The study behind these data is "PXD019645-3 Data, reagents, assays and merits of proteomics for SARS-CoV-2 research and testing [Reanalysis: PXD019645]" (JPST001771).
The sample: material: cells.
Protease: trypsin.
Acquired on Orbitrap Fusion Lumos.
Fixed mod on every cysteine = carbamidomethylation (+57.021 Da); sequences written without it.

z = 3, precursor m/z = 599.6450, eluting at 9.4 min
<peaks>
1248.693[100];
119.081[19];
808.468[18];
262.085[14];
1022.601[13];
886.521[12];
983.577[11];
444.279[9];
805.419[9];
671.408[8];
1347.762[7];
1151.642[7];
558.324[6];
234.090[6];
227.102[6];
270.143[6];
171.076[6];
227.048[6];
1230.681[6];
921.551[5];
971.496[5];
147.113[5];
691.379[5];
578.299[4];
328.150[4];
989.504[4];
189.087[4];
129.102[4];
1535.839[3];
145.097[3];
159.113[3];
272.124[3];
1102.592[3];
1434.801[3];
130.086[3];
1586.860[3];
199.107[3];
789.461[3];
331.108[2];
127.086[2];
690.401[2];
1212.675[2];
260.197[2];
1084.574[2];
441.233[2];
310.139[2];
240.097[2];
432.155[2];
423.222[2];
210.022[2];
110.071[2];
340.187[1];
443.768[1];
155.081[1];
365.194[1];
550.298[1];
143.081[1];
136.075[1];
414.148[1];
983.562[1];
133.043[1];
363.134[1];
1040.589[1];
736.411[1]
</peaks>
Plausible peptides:
- TCTSVPETLHLNPSLK [confident]
PTMs: only the fixed ones
Molecular formula: C77H129N21O26S
Theoretical neutral mass: 1795.9138 Da
Intensity explained: 67%
Backbone bonds with an ion: 13 of 15
Order taken from the database: T1-C2, P13-S14
Peaks accounted for:
<peaks>
1248.693[100] (y11);
119.081[19] (n/a);
808.468[18] (y7);
262.085[14] (b2);
1022.601[13] (y9);
886.521[12] (n/a);
983.577[11] (n/a);
444.279[9] (y4);
805.419[9] (n/a);
671.408[8] (y6);
1347.762[7] (y12);
1151.642[7] (y10);
558.324[6] (y5);
234.090[6] (a2);
227.102[6] (int PE);
270.143[6] (n/a);
171.076[6] (int TS-H2O);
227.048[6] (n/a);
1230.681[6] (y11-H2O);
921.551[5] (y8);
971.496[5] (n/a);
147.113[5] (y1);
691.379[5] (int PETLHL);
578.299[4] (n/a);
328.150[4] (int PET);
989.504[4] (n/a);
189.087[4] (int TS);
129.102[4] (y1-H2O);
1535.839[3] (y14);
145.097[3] (n/a);
159.113[3] (n/a);
272.124[3] (n/a);
1102.592[3] (n/a);
1434.801[3] (y13);
130.086[3] (y1-NH3);
1586.860[3] (n/a);
199.107[3] (int PE-CO);
789.461[3] (n/a);
331.108[2] (n/a);
127.086[2] (n/a);
690.401[2] (n/a);
1212.675[2] (n/a);
260.197[2] (y2);
1084.574[2] (n/a);
441.233[2] (int PETL);
310.139[2] (int PET-H2O);
240.097[2] (n/a);
432.155[2] (b4-H2O);
423.222[2] (n/a);
210.022[2] (n/a);
110.071[2] (H immonium);
340.187[1] (n/a);
443.768[1] (n/a);
155.081[1] (n/a);
365.194[1] (int HLN);
550.298[1] (n/a);
143.081[1] (n/a);
136.075[1] (n/a);
414.148[1] (n/a);
983.562[1] (n/a);
133.043[1] (C(cam) immonium);
363.134[1] (b3);
1040.589[1] (n/a);
736.411[1] (n/a)
</peaks>